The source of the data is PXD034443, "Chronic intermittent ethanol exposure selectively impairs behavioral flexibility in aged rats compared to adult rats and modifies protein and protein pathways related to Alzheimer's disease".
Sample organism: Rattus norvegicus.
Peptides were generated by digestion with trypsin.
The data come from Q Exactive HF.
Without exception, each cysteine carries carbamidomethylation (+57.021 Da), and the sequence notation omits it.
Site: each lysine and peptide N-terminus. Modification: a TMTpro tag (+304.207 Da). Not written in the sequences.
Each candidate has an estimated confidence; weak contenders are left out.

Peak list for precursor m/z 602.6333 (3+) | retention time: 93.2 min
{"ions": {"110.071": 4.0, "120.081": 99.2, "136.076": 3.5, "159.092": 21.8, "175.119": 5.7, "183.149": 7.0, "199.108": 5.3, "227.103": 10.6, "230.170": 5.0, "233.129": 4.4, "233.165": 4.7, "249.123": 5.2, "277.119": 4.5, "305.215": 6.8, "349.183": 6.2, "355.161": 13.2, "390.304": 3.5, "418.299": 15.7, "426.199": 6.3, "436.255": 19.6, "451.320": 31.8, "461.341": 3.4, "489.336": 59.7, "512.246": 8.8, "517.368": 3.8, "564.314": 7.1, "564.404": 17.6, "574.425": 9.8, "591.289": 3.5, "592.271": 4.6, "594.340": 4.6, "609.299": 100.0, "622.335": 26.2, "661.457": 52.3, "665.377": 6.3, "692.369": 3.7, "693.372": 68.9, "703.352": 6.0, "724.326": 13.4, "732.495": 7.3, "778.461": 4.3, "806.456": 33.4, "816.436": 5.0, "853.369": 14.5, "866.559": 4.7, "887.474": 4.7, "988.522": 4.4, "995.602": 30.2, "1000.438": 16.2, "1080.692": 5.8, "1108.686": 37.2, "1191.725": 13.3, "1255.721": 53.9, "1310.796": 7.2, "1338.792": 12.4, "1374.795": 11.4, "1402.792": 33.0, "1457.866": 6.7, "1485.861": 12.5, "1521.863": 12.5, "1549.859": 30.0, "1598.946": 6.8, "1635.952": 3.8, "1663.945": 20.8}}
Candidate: MWALFEDPYSSR
Match probability: 0.99
Mods: only the fixed ones
Monoisotopic mass: 1804.8779 Da
Mass error: +0.1 ppm
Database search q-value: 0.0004
Stretches of unproven order: none
Fragment ions:
immonium F: 120.08
immonium Y: 136.08
immonium W: 159.09
y1: 175.12
internal-FE-CO: 249.12
internal-FE: 277.12
cleaved tag: 305.22
y3: 349.18
b1: 436.26
y4: 512.25
y5-H2O: 591.29
y5-NH3: 592.27
a2: 594.34
y5: 609.30
b2: 622.34
a3: 665.38
b3: 693.37
y6: 724.33
a4: 778.46
b4: 806.46
y7: 853.37
y8: 1000.44